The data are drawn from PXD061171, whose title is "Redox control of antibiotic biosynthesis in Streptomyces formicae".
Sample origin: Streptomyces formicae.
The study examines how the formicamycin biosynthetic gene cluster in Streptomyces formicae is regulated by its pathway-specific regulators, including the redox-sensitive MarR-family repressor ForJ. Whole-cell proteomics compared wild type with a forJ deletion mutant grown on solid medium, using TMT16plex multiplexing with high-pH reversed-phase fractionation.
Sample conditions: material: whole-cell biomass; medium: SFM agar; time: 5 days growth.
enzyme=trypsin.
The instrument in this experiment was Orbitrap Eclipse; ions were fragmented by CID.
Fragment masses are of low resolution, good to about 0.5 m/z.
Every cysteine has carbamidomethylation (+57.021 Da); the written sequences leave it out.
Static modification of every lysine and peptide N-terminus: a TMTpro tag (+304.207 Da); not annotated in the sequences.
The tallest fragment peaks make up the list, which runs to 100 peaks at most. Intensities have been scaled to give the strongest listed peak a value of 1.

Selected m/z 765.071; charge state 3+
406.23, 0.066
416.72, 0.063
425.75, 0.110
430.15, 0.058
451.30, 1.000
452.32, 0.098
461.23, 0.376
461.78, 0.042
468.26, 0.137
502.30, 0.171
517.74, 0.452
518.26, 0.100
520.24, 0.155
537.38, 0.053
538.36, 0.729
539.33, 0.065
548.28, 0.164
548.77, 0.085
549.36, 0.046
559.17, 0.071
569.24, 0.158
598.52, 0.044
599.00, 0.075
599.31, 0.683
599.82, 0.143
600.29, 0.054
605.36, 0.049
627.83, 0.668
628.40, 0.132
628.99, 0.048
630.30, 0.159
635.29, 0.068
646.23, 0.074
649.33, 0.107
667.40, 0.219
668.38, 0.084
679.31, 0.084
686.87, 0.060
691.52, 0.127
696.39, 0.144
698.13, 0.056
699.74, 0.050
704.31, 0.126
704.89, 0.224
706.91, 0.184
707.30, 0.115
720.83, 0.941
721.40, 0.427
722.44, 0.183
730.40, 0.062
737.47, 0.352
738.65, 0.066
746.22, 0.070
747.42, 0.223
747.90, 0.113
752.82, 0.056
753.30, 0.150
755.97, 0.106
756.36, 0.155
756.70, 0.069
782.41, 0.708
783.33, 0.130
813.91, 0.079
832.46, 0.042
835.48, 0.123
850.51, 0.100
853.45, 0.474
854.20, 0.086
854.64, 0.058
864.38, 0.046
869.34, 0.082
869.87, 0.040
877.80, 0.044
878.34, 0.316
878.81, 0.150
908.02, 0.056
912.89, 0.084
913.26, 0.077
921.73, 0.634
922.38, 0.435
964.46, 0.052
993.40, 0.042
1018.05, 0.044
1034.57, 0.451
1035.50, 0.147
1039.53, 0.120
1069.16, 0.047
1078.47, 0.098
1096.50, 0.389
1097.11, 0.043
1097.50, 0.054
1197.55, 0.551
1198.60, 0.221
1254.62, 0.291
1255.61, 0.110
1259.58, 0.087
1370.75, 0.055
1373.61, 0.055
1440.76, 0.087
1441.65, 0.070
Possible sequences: {"TAASSQALYGWADESK": "99%"}
Molecular formula: C89[13C]14H159N21[15N]4O33; Calculated mass: 2292.1883 Da; Bond coverage: 13 of 15; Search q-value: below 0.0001; Protein match: Phosphoserine aminotransferase (serC, A0A291QAX7); Position in protein: 277-292; Taxon: Streptomyces formicae; Neutral mass: 2292.191 Da; Order not fixed by the main ion series: S5-Q6
Annotated peaks:
406.23	b1
451.30	y1
452.32	y1+i
461.23	b7²⁺
517.74	b8²⁺
538.36	y2
539.33	y2+i
548.28	b3
548.77	y7²⁺
599.31	b9²⁺
627.83	b10²⁺
630.30	y8²⁺
635.29	b4
649.33	y3-H2O
667.40	y3
668.38	y3+i
686.87	y9²⁺
704.31	b5-H2O
720.83	b11²⁺
747.42	b12-H2O²⁺
756.36	b12²⁺
782.41	y4
783.33	y4+i
813.91	b13²⁺
832.46	b6-H2O
835.48	y5-H2O
850.51	b6
853.45	y5
878.34	b14²⁺
912.89	b15-H2O²⁺
922.38	b15²⁺
1034.57	b8
1035.50	b8+i
1039.53	y6
1096.50	y7
1197.55	b9
1198.60	b9+i
1254.62	b10
1255.61	b10+i
1259.58	y8
1440.76	b11
1441.65	b11+i